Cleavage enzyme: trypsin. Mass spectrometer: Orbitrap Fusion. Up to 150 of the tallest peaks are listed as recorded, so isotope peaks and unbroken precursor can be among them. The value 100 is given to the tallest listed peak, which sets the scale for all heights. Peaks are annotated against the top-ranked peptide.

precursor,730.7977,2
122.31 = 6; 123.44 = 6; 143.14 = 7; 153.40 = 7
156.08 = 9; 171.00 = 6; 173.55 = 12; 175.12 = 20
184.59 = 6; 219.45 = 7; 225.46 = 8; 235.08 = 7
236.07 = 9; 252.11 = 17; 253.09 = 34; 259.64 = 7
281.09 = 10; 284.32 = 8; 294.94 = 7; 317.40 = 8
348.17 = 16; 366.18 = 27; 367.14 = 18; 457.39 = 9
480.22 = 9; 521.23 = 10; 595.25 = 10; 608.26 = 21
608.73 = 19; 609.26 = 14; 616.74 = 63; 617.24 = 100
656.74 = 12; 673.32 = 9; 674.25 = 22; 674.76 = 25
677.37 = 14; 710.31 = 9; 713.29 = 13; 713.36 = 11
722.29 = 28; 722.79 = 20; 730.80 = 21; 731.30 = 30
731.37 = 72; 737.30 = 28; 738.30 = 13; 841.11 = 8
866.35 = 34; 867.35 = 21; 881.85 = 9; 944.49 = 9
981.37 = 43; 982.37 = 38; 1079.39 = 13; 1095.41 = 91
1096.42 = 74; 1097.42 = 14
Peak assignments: 1095.41 = y8 | 1096.42 = y8 M+1 | 616.74 = y9^2+ | 981.37 = y7 | 982.37 = y7 M+1 | 866.35 = y6 | 253.09 = int. DH | 731.30 = parent^2+ M+1 | 737.30 = y5 | 366.18 = b3 | 674.76 = y10^2+ M+1 | 674.25 = y10^2+ | 867.35 = y6 M+1 | 730.80 = parent^2+ | 608.26 = y4 | 175.12 = y1 | 367.14 = int. DHN | 252.11 = int. HN | 348.17 = b3-H2O | 609.26 = y4 M+1 | 1097.42 = y8 M+2 | 738.30 = y5 M+1 | 521.23 = y3 | 595.25 = b5 | 480.22 = b4
Rank 1: IDHNDEESC(cam)WR
Confidence: 99%
Mods: carbamidomethylation on C9 | Molecular formula: C59H85N19O23S | Monoisotopic mass: 1459.5786 Da | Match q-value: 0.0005 | Precursor neutral mass: 1459.581 Da | Order not fixed by the main ion series: C9-W10